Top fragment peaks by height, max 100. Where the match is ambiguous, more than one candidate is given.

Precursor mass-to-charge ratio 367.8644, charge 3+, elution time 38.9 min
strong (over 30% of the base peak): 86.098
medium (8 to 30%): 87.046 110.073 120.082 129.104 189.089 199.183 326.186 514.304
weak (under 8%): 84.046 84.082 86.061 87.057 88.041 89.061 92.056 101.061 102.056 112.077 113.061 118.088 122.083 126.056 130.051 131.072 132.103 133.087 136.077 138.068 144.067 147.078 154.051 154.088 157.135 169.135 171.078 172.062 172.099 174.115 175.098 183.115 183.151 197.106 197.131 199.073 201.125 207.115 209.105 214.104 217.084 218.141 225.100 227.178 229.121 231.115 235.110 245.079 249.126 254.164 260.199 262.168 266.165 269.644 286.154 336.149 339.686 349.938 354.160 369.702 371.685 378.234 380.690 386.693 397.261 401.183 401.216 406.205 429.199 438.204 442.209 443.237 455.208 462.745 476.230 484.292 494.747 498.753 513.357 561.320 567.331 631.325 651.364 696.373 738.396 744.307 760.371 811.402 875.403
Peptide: ILDEM[Oxidation]SHKL [very high, 99%]
PTMs: oxidation on M5 | Molecular formula: C47H80N12O16S | Precursor error: +16.1 ppm | Matched intensity: 47% | Cleavages seen: 8 of 8 | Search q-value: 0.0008 | Source protein: Dihydroxyacetone phosphate acyltransferase (GNPAT, O15228) | Protein positions: 106-114 | Precursor neutral mass: 1100.571 Da
Fragment annotation: y_1 (132.103), y_2 (260.199), y_3 (397.261), y_4 (484.292), y_5 (631.325), y_6 (760.371), y_6^2 (380.690), y_7 (875.403), y_7^2 (438.204), y_8^2 (494.747), b_2 (227.178), y_5-CH4SO (567.331), y_6-CH4SO (696.373), y_6-H2O^2 (371.685), y_7-CH4SO (811.402), y_7-CH4SO^2 (406.205), y_7-H2O^2 (429.199), y_8-CH4SO^2 (462.745), a_2 (199.183), imm(E-H2O) (84.046), imm(K-NH3) (84.082), imm(L/I) (86.098), imm(D) (88.041), imm(E) (102.056), imm(H) (110.073)

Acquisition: Derived from Homo sapiens. Sample conditions: strain: HAP1; material: cultured cells; extract: HLA class I immunopeptides (W6/32 immunoprecipitation). Data were acquired on peptides that had not been treated with a protease. Instrument: Q Exactive HF, HCD.